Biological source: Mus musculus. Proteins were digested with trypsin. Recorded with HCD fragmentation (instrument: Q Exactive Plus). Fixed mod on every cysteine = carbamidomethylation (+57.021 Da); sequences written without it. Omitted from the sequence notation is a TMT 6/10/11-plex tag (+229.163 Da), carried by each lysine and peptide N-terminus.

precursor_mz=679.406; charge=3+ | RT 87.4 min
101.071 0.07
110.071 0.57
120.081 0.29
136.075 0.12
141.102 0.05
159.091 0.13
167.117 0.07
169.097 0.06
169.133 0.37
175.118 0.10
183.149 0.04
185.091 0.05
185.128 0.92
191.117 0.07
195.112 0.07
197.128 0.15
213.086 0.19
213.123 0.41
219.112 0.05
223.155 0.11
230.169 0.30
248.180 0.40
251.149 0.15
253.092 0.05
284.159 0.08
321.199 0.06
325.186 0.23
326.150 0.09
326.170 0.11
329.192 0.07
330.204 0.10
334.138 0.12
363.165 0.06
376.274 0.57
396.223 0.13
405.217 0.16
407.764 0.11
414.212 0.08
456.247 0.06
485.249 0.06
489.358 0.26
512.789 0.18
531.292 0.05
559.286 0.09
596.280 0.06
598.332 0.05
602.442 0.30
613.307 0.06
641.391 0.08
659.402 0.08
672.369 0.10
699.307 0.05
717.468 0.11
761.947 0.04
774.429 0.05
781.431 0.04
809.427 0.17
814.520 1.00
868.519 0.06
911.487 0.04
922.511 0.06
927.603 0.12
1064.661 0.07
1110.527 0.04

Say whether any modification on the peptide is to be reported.
No modification to report.

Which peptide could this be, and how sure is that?
APVQAYLHIPDIIK
Confidence: fairly confident

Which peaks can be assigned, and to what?
101.071 (imm(Q)), 110.071 (imm(H)), 136.075 (imm(Y)), 230.169 (whole tag), 325.186 (int(PVQ)), 326.170 (int(IPD)), 363.165 (int(QAY)), 376.274 (y(1)), 396.223 (int(PVQA)), 407.764 (y(5)++), 414.212 (int(YLH)), 485.249 (int(AYLH)), 489.358 (y(2)), 559.286 (int(PVQAY)), 602.442 (y(3)), 672.369 (int(PVQAYL)), 717.468 (y(4)), 761.947 (y(11)-NH3++), 814.520 (y(5)), 868.519 (y(13)++), 927.603 (y(6)), 1064.661 (y(7))

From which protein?
Pyruvate carboxylase, mitochondrial (Pc, Q05920), residues 91 to 104; number of other genes with the same peptide: 1.

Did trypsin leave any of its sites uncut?
No site was missed.

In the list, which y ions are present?
y1, y2, y3, y4, y5, y6, y7 and y13.